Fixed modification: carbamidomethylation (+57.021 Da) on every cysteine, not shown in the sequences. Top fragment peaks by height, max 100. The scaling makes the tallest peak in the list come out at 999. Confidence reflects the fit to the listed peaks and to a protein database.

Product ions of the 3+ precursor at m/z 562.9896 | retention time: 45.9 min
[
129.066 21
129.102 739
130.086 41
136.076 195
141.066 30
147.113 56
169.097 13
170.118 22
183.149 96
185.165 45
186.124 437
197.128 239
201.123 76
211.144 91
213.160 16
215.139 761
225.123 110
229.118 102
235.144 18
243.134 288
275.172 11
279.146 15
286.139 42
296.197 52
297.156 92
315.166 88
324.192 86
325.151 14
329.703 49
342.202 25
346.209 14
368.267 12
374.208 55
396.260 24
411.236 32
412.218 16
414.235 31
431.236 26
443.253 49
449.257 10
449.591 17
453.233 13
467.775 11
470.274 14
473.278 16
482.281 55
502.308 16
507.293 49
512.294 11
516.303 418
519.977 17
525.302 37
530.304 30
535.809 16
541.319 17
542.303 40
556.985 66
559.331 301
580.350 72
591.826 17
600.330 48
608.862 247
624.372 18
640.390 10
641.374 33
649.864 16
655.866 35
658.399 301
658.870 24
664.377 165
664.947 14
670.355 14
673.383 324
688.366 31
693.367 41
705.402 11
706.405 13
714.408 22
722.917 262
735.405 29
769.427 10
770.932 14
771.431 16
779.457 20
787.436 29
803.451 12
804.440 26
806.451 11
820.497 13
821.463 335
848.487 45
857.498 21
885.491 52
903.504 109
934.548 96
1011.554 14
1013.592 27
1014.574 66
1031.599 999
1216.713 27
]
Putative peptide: ELVEGKPLYVGRAQK
Reliability: secure, 99%
Calculated monoisotopic mass: 1685.9465 Da; Error: +0.3 ppm; Protein match: Polyadenylate-binding protein (LOC113496349, A0A7E5VT50); Residues: 256-270; Taxon: Trichoplusia ni; Measured neutral mass: 1685.947 Da; Residues the ladder does not order: none
Assignments: y9 = 1031.599 | a2 = 215.139 | y1-18 = 129.102 | internal-GK = 186.124 | y9^2 = 516.303 | y7 = 821.463 | y12^2 = 673.383 | y6 = 658.399 | y5 = 559.331 | b2 = 243.134 | y13^2 = 722.917 | y11^2 = 608.862 | Imm-Y = 136.076 | y12-18^2 = 664.377 | b2-18 = 225.123 | internal-VE = 229.118 | internal-PL-28 = 183.149 | y8 = 934.548 | internal-EGK-18 = 297.156 | internal-PL = 211.144 | internal-EGK = 315.166 | b3-18 = 324.192 | internal-VE-28 = 201.123 | y10^2 = 580.350 | p-18^3 = 556.985 | y9-17 = 1014.574 | y1 = 147.113 | internal-PLY = 374.208 | y13^3 = 482.281 | y6^2 = 329.703 | b8-18 = 848.487 | internal-LV-28 = 185.165 | internal-VEG = 286.139 | y1-17 = 130.086 | y5-17 = 542.303 | y6-17 = 641.374 | y7^2 = 411.236 | internal-VEGK = 414.235 | b7-18 = 735.405 | y11 = 1216.713 | y7-17 = 804.440 | b3 = 342.202 | internal-GKPL = 396.260 | y13-17^2 = 714.408 | y14^2 = 779.457 | y14^3 = 519.977 | y12^3 iso1 = 449.591 | internal-EGKP = 412.218 | internal-LV = 213.160 | b14^2 iso1 = 771.431 | internal-PLYV = 473.278 | y4 = 502.308 | b14^2 = 770.932 | y3 = 346.209 | b9-18 = 1011.554 | b4-18 = 453.233 | y2 = 275.172 | y8^2 = 467.775 | y12^3 = 449.257

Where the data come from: In terms of species, the sample is from Trichoplusia ni. Sample details: strain: High Five cells; material: purified recombinant human UBR4/KCMF1/CALM1 complex with copurified insect proteins; extract: HisTrap affinity and size-exclusion purification. Protease: trypsin. Acquisition: HCD on Orbitrap Exploris 480.